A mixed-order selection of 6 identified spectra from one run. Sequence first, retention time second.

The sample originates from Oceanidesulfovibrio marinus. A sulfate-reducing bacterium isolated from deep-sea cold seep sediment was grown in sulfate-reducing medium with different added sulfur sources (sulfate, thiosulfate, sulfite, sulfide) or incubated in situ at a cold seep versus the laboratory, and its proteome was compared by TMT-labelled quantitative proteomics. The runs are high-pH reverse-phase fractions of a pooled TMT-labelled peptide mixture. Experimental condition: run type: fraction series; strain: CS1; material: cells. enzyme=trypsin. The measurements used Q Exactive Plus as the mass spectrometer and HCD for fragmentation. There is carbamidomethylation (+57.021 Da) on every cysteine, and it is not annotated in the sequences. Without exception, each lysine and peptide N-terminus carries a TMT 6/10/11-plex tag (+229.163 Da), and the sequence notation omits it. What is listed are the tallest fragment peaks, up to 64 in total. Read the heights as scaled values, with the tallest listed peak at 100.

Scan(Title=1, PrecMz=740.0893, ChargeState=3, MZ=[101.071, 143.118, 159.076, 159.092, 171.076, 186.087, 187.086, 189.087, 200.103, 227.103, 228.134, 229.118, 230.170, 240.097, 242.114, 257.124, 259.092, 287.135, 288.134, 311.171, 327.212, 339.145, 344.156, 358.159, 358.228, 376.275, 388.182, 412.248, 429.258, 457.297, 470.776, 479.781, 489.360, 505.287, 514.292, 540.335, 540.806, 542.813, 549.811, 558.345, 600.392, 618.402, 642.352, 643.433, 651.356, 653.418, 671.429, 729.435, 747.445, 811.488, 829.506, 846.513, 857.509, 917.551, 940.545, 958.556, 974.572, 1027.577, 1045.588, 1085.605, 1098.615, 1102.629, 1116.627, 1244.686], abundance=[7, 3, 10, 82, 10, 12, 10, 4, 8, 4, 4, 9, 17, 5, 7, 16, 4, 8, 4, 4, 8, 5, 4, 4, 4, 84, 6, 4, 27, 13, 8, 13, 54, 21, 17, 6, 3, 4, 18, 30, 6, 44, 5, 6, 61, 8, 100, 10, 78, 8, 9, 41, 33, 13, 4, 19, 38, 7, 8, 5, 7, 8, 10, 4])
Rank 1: GAVTLWTSAQGAVEELK (confidence 99%)
Fragment matches: imm Q = 101.071 | int. SA = 159.076 | imm W = 159.092 | int. TS-H2O = 171.076 | int. QG = 186.087 | int. TS = 189.087 | int. AQ = 200.103 | int. GAV = 228.134 | int. VE = 229.118 | intact tag = 230.170 | int. AQG = 257.124 | int. EE = 259.092 | int. SAQ = 287.135 | int. WT = 288.134 | int. SAQG = 344.156 | int. VEE = 358.159 | b2 = 358.228 | y1 = 376.275 | int. TSAQ = 388.182 | b3 = 457.297 | y2 = 489.360 | b4-H2O = 540.335 | y8-H2O++ = 542.813 | b4 = 558.345 | y3-H2O = 600.392 | y3 = 618.402 | a5 = 643.433 | b5-H2O = 653.418 | b5 = 671.429 | y4-H2O = 729.435 | y4 = 747.445 | y5 = 846.513 | b6 = 857.509 | y6 = 917.551 | b7-H2O = 940.545 | b7 = 958.556 | y7 = 974.572 | b8-H2O = 1027.577 | b8 = 1045.588 | y8-NH3 = 1085.605 | b9-H2O = 1098.615 | y8 = 1102.629 | b9 = 1116.627 | b10 = 1244.686
tR = 52.6 min

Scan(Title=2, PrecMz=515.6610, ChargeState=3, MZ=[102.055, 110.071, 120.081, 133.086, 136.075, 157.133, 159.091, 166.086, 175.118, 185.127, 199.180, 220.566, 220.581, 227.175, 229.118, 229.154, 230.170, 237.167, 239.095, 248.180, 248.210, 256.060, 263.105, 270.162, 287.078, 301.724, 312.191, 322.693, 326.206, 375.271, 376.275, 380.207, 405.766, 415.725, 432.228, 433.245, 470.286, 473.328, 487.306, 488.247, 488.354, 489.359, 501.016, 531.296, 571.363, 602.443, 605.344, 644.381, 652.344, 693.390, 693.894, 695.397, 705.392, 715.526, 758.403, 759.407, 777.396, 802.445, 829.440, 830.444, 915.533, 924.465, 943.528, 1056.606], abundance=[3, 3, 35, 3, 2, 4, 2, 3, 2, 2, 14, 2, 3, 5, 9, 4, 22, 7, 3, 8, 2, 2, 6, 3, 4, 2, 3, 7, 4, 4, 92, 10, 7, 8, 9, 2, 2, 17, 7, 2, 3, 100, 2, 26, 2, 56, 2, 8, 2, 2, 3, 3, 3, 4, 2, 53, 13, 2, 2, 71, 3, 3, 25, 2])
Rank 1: SDVLDAIILK (confidence 99%)
Fragment matches: int. AI-CO = 157.133 | int. AI = 185.127 | int. II-CO = 199.180 | int. II = 227.175 | int. LD = 229.118 | intact tag = 230.170 | y3++ = 301.724 | y1 = 376.275 | b2 = 432.228 | y2 = 489.359 | b3 = 531.296 | y3 = 602.443 | b4 = 644.381 | y4 = 715.526 | b5 = 759.407 | a6 = 802.445 | b6 = 830.444 | a7 = 915.533 | b7 = 943.528 | b8 = 1056.606
tR = 55.1 min

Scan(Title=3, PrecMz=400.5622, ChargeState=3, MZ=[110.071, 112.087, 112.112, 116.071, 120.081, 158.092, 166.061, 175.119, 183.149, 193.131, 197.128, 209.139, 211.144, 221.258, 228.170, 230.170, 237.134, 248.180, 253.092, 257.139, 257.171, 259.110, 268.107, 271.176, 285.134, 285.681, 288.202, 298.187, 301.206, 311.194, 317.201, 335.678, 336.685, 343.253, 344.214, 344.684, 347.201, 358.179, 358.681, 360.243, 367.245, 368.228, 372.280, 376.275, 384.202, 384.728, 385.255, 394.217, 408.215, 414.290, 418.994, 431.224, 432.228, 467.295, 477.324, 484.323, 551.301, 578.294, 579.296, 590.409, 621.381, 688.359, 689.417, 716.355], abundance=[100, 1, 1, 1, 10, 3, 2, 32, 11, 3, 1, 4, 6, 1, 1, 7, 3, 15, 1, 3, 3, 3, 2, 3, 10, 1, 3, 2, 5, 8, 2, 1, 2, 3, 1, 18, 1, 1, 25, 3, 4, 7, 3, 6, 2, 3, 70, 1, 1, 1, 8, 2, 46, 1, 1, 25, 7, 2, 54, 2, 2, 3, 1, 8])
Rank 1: SDFHVPLR (confidence 99%)
Fragment matches: imm H = 110.071 | imm R-NH3 = 112.087 | imm F = 120.081 | y1-NH3 = 158.092 | y1 = 175.119 | int. PL-CO = 183.149 | y3++ = 193.131 | int. VP = 197.128 | int. HV-CO = 209.139 | int. PL = 211.144 | intact tag = 230.170 | int. HV = 237.134 | int. FH-CO = 257.139 | y2-NH3 = 271.176 | int. FH = 285.134 | y2 = 288.202 | y5++ = 311.194 | b1 = 317.201 | b4++ = 358.681 | y3-H2O = 367.245 | y3-NH3 = 368.228 | int. FHV = 384.202 | y6++ = 384.728 | y3 = 385.255 | b5++ = 408.215 | b2 = 432.228 | y4-NH3 = 467.295 | y4 = 484.323 | a3 = 551.301 | b3 = 579.296 | y5 = 621.381 | a4 = 688.359 | b4 = 716.355
tR = 26.6 min

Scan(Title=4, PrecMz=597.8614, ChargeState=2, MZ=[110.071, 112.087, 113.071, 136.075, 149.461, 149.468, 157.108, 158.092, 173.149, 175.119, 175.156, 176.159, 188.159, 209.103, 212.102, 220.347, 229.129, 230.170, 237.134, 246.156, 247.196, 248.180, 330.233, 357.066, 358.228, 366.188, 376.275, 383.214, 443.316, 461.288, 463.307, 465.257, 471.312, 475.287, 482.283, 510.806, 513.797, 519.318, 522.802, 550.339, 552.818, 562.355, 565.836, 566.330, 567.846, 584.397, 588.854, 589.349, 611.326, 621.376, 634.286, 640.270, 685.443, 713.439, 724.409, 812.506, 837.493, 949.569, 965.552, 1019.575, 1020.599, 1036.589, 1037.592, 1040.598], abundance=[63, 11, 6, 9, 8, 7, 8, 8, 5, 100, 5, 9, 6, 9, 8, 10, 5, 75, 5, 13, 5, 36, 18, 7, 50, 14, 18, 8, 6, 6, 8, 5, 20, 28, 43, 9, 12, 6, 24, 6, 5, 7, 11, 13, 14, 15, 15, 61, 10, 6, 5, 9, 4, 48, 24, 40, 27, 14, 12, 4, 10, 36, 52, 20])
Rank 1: QILEVHAR (confidence 99%)
Fragment matches: imm H = 110.071 | imm R-NH3 = 112.087 | y1-H2O = 157.108 | y1-NH3 = 158.092 | y1 = 175.119 | int. HA = 209.103 | y2-NH3 = 229.129 | intact tag = 230.170 | int. VH = 237.134 | y2 = 246.156 | a1 = 330.233 | b1 = 358.228 | y3-NH3 = 366.188 | y3 = 383.214 | a2 = 443.316 | y4-NH3 = 465.257 | b2 = 471.312 | b6++ = 475.287 | y4 = 482.283 | b7++ = 510.806 | b3 = 584.397 | prec-H2O++ = 588.854 | prec-NH3++ = 589.349 | y5 = 611.326 | a4 = 685.443 | b4 = 713.439 | y6 = 724.409 | b5 = 812.506 | y7 = 837.493 | b6 = 949.569 | b7 = 1020.599
tR = 20.5 min

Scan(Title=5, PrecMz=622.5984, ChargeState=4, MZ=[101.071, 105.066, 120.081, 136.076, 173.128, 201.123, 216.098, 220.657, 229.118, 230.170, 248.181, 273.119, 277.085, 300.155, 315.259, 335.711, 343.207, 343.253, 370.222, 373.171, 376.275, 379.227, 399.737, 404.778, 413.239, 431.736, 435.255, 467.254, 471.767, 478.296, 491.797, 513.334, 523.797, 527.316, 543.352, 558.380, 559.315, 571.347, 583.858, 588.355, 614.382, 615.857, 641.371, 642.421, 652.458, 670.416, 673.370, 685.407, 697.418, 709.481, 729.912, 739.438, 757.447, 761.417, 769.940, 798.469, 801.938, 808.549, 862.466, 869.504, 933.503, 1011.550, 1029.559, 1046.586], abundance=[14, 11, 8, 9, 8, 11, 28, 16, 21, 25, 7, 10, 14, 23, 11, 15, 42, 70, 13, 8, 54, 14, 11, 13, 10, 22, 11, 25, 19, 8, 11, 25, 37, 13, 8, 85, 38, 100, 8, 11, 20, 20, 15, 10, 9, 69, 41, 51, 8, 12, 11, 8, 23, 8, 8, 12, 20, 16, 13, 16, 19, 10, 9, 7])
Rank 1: IPMVSQGSIDLAIATM[Oxidation]THK (confidence 99%)
Fragment matches: imm Q = 101.071 | int. SI-CO = 173.128 | int. SI = 201.123 | int. SQ = 216.098 | int. ID = 229.118 | intact tag = 230.170 | int. SQG = 273.119 | int. DLA = 300.155 | a1 = 315.259 | b1 = 343.253 | int. GSID = 373.171 | y1 = 376.275 | y5-CH4SO++ = 399.737 | int. IDLA = 413.239 | y5++ = 431.736 | y6-CH4SO++ = 435.255 | y6++ = 467.254 | y7-CH4SO++ = 491.797 | y2 = 513.334 | y7++ = 523.797 | y8-CH4SO++ = 527.316 | a3 = 543.352 | y8++ = 559.315 | b3 = 571.347 | y9-CH4SO++ = 583.858 | y3 = 614.382 | y9++ = 615.857 | y10-CH4SO++ = 641.371 | a4 = 642.421 | b4 = 670.416 | y10++ = 673.370 | y4-CH4SO = 697.418 | y11++ = 729.912 | b5-H2O = 739.438 | b5 = 757.447 | y4 = 761.417 | y13-CH4SO++ = 769.940 | y5-CH4SO = 798.469 | y13++ = 801.938 | y5 = 862.466 | y6-CH4SO = 869.504 | y6 = 933.503 | b8-H2O = 1011.550 | b8 = 1029.559 | y7 = 1046.586
Apparently also in the isolation window: LPVIGVM[Oxidation]EVPPDK/3 at m/z 623.37, with y3 = 588.355 | b4 = 652.458 | y4 = 685.407 | b5 = 709.481 | b6 = 808.549
tR = 49.3 min

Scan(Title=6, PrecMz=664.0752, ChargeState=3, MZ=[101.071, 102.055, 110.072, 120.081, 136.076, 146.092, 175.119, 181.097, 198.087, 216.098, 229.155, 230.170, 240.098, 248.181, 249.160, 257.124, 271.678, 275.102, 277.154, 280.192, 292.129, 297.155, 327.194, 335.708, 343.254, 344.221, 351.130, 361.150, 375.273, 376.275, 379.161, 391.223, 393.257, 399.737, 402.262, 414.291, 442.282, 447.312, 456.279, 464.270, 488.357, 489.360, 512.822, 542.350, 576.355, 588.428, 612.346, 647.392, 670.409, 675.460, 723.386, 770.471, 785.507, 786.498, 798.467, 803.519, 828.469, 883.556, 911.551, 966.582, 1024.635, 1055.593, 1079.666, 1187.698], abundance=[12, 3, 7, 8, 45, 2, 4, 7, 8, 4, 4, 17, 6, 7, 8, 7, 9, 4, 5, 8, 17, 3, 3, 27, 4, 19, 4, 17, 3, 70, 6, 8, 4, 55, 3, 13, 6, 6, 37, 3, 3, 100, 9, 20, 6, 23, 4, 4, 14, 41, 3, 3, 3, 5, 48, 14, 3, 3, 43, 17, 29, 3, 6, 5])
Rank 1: LAQQQIIYQSVLK (confidence 99%)
Fragment matches: imm Q = 101.071 | imm Y = 136.076 | int. QS-H2O = 198.087 | int. QS = 216.098 | intact tag = 230.170 | int. IY-CO = 249.160 | int. QQ = 257.124 | int. IY = 277.154 | int. YQ = 292.129 | b1 = 343.254 | int. YQS-H2O = 361.150 | y1 = 376.275 | int. YQS = 379.161 | y5-H2O++ = 393.257 | y5++ = 402.262 | b2 = 414.291 | y2 = 489.360 | b3 = 542.350 | y3 = 588.428 | b4 = 670.409 | y4 = 675.460 | a5 = 770.471 | y5-H2O = 785.507 | y5-NH3 = 786.498 | b5 = 798.467 | y5 = 803.519 | a6 = 883.556 | b6 = 911.551 | y6 = 966.582 | b7 = 1024.635 | y7 = 1079.666 | b8 = 1187.698
tR = 46.5 min